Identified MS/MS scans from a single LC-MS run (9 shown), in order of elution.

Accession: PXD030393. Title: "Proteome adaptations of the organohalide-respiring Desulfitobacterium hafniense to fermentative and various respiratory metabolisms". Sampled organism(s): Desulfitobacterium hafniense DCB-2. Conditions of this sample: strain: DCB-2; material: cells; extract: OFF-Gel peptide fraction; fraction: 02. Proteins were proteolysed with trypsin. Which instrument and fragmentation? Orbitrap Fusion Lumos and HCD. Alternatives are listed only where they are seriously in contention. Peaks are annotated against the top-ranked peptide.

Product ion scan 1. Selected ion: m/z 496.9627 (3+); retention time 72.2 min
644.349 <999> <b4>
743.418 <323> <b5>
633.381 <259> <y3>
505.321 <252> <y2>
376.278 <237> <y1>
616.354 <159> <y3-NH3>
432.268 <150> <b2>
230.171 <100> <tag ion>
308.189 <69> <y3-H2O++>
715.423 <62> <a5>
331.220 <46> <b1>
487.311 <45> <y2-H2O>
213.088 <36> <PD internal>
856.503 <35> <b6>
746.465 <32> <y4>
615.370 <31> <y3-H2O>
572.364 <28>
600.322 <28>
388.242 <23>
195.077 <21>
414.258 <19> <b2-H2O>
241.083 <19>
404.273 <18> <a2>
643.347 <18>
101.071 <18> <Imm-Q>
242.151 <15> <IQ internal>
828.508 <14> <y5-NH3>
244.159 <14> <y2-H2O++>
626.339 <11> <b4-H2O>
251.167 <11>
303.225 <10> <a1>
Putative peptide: [TMT6plex]-TTPDVIQEK[TMT6plex]
Estimated confidence: 99%
Formula: C60[13C]8H115N13[15N]2O21
Mass error: +4.1 ppm
Species: Desulfitobacterium hafniense
Neutral mass: 1487.866 Da

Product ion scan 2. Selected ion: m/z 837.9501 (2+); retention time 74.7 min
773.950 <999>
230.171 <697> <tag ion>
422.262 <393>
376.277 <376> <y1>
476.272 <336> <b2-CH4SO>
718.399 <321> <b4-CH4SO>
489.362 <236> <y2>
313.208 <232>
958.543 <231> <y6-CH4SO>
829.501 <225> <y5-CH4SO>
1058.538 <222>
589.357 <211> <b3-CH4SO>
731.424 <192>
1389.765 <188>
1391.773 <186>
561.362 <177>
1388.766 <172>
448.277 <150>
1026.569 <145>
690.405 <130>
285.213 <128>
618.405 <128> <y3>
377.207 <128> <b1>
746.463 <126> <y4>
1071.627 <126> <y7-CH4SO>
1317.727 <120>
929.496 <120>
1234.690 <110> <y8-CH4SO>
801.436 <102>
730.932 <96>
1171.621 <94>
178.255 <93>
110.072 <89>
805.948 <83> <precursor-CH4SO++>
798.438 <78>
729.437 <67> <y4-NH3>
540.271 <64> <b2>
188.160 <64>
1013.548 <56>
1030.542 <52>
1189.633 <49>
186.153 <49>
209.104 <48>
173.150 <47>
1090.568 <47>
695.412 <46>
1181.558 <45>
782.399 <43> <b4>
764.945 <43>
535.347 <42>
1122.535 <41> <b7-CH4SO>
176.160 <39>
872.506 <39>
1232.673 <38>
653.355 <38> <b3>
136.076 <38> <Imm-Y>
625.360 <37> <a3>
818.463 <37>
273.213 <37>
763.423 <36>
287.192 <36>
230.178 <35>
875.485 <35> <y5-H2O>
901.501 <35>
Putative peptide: [TMT6plex]-M[Oxidation]YIEM[Oxidation]QELK[TMT6plex]
Estimated confidence: 99%
Formula: C68[13C]8H125N13[15N]2O22S2
Mass error: +4.9 ppm
Species: Desulfitobacterium hafniense
Neutral mass: 1673.886 Da

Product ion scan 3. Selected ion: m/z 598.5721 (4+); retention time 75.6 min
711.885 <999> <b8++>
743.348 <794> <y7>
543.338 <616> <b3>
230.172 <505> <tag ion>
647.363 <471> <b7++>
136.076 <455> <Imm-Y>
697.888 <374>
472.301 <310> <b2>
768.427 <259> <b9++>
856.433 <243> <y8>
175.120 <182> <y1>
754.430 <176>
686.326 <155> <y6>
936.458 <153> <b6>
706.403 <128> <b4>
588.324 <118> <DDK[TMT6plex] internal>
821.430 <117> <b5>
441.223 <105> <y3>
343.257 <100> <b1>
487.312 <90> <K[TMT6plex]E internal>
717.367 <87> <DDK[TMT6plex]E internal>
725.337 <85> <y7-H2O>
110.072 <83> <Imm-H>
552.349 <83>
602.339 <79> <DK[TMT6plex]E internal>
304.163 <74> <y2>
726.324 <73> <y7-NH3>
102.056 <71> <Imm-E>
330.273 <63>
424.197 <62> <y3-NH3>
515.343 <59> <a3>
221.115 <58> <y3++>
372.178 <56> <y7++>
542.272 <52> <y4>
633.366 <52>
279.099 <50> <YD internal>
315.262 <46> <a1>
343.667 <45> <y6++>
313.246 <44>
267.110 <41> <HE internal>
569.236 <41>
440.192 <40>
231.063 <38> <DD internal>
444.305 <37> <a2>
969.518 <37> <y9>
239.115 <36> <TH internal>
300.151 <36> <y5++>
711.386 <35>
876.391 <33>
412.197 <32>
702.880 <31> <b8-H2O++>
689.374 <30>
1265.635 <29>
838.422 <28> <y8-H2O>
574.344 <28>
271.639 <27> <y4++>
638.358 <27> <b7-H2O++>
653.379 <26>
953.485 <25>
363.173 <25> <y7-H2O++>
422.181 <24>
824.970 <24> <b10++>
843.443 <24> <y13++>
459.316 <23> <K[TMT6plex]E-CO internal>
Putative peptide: [TMT6plex]-LEAYDDK[TMT6plex]ELIGSGTHER
Estimated confidence: 99%
Formula: C98[13C]8H169N25[15N]2O35
Mass error: +4.6 ppm
Species: Desulfitobacterium hafniense
Neutral mass: 2390.259 Da

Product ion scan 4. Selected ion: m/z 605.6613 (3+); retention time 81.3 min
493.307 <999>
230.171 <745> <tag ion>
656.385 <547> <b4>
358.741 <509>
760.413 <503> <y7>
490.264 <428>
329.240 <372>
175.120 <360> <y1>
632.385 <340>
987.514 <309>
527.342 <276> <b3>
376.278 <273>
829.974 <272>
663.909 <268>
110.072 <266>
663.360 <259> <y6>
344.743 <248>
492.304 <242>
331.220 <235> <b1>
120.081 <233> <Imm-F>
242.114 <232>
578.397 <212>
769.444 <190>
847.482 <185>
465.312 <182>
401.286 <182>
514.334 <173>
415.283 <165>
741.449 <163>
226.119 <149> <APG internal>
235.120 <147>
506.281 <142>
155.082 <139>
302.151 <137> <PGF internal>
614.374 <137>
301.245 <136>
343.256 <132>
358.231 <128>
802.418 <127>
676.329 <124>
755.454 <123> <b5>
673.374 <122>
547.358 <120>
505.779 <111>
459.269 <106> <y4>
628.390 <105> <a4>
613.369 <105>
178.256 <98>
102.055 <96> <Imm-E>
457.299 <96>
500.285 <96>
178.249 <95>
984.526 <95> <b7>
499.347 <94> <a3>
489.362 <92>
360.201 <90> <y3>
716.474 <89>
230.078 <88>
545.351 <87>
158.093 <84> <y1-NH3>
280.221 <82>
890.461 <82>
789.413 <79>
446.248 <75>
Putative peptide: [TMT6plex]-TPVEVNDAPGFVANR
Estimated confidence: 99%
Formula: C77[13C]4H128N21[15N]O25
Mass error: +5.2 ppm
Neutral mass: 1813.962 Da

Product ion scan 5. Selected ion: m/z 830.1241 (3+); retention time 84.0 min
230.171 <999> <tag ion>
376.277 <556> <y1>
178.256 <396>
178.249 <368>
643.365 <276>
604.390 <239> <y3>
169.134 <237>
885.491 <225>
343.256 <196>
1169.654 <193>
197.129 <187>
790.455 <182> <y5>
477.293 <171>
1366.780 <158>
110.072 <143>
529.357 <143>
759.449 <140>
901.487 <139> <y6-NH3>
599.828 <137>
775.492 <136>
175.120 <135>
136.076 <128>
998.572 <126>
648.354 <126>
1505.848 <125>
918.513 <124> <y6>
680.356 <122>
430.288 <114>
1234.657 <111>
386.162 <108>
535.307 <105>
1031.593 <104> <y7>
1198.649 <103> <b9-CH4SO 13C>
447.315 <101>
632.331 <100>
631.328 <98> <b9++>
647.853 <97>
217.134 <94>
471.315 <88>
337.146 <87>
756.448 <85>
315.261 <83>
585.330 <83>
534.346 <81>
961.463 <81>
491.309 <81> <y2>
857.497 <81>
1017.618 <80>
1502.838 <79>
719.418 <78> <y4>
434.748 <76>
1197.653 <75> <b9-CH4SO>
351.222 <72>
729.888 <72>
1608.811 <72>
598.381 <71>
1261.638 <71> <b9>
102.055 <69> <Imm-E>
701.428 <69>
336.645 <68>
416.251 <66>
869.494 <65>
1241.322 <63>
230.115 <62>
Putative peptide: [TMT6plex]-RVNEM[Oxidation]GLSEPVIQADLDK[TMT6plex]
Estimated confidence: 90%
Formula: C101[13C]8H184N26[15N]2O35S
Mass error: +3.9 ppm
Species: Desulfitobacterium hafniense
Neutral mass: 2487.350 Da

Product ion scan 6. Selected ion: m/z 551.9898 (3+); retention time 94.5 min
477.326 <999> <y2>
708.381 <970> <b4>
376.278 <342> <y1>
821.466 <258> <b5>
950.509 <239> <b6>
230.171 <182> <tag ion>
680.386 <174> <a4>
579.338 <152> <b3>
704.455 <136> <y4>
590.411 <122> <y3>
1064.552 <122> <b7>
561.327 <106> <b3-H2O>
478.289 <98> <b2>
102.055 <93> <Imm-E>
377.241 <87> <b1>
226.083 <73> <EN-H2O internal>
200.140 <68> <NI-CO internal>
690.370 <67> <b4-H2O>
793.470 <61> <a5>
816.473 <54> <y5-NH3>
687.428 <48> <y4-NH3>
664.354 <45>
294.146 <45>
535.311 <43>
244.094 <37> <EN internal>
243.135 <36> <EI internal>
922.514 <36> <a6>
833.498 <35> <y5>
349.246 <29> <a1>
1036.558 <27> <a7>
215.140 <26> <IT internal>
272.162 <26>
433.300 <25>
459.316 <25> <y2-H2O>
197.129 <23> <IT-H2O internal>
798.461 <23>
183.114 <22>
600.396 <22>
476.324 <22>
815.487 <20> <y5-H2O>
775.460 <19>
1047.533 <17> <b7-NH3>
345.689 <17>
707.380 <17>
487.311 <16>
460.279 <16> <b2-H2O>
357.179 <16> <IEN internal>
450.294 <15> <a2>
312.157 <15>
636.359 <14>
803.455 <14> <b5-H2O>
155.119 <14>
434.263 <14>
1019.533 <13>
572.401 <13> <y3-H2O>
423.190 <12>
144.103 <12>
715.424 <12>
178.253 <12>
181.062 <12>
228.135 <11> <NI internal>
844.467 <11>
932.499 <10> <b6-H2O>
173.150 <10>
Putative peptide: [TMT6plex]-FTTEIENITK[TMT6plex]
Estimated confidence: 99%
Formula: C69[13C]8H126N14[15N]2O23
Mass error: +5.1 ppm
Species: Desulfitobacterium hafniense
Neutral mass: 1652.948 Da

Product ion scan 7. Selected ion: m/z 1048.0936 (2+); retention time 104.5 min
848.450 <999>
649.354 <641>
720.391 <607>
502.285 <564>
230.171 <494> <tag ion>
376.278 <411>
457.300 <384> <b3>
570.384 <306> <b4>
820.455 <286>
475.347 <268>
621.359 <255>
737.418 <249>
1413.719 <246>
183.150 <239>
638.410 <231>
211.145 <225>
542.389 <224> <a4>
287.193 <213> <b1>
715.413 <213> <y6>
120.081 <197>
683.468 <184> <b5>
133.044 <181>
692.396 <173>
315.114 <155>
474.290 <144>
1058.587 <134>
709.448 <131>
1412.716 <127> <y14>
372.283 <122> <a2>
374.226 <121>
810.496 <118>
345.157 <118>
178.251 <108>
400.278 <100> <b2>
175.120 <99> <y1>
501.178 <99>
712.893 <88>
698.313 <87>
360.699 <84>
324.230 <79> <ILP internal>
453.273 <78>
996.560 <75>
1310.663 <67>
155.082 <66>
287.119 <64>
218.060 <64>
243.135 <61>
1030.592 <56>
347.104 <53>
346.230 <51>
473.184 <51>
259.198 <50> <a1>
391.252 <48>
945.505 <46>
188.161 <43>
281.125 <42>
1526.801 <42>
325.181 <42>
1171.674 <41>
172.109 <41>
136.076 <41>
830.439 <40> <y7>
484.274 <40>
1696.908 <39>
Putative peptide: [TMT6plex]-GIGILPGGSGVQDLANIER
Estimated confidence: 90%
Formula: C88[13C]4H156N25[15N]O29
Mass error: +4.3 ppm
Species: Desulfitobacterium hafniense
Neutral mass: 2094.173 Da

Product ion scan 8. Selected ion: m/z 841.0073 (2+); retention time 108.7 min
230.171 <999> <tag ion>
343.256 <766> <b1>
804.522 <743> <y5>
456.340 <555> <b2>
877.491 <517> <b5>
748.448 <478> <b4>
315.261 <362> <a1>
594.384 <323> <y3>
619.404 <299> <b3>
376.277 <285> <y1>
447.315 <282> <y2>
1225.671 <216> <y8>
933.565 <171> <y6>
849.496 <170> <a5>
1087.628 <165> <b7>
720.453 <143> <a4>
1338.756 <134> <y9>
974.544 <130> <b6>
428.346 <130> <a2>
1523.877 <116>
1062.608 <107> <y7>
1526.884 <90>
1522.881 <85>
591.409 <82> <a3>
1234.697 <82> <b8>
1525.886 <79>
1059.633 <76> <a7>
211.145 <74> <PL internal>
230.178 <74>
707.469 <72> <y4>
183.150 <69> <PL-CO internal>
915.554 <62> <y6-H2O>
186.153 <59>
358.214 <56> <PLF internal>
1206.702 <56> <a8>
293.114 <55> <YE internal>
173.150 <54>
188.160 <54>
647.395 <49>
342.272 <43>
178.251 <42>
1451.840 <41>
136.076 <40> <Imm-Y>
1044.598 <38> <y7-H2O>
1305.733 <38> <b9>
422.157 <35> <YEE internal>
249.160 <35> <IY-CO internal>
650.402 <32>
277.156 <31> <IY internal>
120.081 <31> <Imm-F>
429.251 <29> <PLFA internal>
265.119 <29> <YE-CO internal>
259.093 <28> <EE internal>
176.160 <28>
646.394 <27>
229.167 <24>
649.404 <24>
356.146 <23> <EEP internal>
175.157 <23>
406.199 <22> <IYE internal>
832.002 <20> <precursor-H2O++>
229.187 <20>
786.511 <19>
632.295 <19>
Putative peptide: [TMT6plex]-LIYEEPLFAK[TMT6plex]
Estimated confidence: 99%
Formula: C76[13C]8H131N13[15N]2O20
Mass error: +5.7 ppm
Species: Desulfitobacterium hafniense
Neutral mass: 1680.000 Da

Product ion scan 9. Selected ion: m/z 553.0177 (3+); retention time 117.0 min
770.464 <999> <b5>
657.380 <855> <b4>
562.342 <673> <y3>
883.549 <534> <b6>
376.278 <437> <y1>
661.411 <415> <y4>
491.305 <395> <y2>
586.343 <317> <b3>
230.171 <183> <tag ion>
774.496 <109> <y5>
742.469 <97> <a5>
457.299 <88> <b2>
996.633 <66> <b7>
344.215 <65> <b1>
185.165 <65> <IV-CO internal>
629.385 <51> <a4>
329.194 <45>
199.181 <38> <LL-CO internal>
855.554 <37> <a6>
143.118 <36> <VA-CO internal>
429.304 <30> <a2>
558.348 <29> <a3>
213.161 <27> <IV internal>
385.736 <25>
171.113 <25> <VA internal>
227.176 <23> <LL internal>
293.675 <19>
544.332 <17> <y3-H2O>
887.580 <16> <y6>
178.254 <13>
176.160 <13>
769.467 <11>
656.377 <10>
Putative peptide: [TMT6plex]-NLEALLIVADK[TMT6plex]
Estimated confidence: 99%
Formula: C70[13C]8H135N15[15N]2O21
Mass error: +5.1 ppm
Species: Desulfitobacterium hafniense
Neutral mass: 1656.031 Da